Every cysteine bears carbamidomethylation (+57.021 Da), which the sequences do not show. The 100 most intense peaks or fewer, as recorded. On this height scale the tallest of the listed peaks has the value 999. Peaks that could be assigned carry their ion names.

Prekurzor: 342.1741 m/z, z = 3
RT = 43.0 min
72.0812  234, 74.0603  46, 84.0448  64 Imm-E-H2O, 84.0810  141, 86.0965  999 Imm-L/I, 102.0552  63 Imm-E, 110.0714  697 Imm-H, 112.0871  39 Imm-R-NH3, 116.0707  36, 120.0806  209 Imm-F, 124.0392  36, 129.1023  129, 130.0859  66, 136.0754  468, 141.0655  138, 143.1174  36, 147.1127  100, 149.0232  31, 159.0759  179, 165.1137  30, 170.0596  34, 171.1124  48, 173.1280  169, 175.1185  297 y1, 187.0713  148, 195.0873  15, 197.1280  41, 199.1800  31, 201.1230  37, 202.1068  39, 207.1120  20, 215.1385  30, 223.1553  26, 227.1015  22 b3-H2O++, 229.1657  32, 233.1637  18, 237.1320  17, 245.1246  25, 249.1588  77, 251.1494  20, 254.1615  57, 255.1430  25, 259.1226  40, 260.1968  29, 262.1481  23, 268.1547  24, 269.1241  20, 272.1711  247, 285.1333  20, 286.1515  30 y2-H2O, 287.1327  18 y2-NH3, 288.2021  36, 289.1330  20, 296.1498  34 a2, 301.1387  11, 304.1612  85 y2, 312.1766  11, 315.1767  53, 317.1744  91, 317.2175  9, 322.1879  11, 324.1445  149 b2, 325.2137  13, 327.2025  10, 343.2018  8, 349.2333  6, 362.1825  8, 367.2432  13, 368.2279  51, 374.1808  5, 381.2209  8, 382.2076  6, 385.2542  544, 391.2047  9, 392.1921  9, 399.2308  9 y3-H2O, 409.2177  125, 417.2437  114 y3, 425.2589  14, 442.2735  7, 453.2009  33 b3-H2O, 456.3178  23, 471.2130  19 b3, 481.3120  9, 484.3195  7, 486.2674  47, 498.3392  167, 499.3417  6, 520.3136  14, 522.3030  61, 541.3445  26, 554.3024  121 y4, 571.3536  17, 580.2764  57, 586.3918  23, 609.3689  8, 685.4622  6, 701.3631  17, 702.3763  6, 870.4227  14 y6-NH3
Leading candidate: HWFHIER (0.99)
PTMs: none
Molecular formula: C49H65N15O10
Precursor mass error: -3.3 ppm
Measured neutral mass: 1023.500 Da
Residues whose order the peaks leave open: H1-W2

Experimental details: The origin of the sample is Schistosoma mansoni. Experimental condition: material: male head; time: adult, 45 days after mouse infection; sex: male. Enzyme: trypsin.